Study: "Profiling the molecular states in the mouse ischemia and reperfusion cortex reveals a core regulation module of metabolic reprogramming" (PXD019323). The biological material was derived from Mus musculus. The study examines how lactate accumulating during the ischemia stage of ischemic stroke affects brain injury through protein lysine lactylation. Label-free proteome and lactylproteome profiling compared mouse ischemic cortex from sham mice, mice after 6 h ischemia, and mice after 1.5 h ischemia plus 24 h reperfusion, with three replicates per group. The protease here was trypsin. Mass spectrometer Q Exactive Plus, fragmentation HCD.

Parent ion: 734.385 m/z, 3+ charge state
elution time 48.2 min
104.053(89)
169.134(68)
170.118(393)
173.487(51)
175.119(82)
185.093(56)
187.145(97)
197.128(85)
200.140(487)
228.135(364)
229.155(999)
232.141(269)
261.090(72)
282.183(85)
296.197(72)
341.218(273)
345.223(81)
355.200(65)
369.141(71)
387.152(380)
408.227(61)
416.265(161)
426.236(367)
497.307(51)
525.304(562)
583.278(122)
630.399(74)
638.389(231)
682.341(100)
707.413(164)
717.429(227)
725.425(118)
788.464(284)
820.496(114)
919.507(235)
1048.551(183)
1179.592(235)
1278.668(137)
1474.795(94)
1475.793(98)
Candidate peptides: {"NLLPSSDPVVMEMASK(hib)AIGR": "strong, 90%"}
PTMs: hydroxyisobutyrylation on K16 | Molecular formula: C94H161N25O31S2 | Bond coverage: 15 of 19 | Protein match: Serine/threonine-protein kinase mTOR (Mtor, Q9JLN9)
Marked peaks: 525.304 b5 | 200.140 a2 | 387.152 internal PSSD | 228.135 b2 | 788.464 y7 | 341.218 b3 | 232.141 y2 | 919.507 y8 | 1179.592 y10 | 717.429 y6 | 1048.551 y9 | 416.265 y4 | 1278.668 y11 | 583.278 internal PSSDPV | 1475.793 y13 isotope | 1474.795 y13 | 104.053 imm(M) | 197.128 internal PV | 175.119 y1 | 345.223 y3 | 630.399 y5 | 296.197 internal PVV | 261.090 internal ME | 169.134 internal PV-28 | 185.093 internal PS | 497.307 a5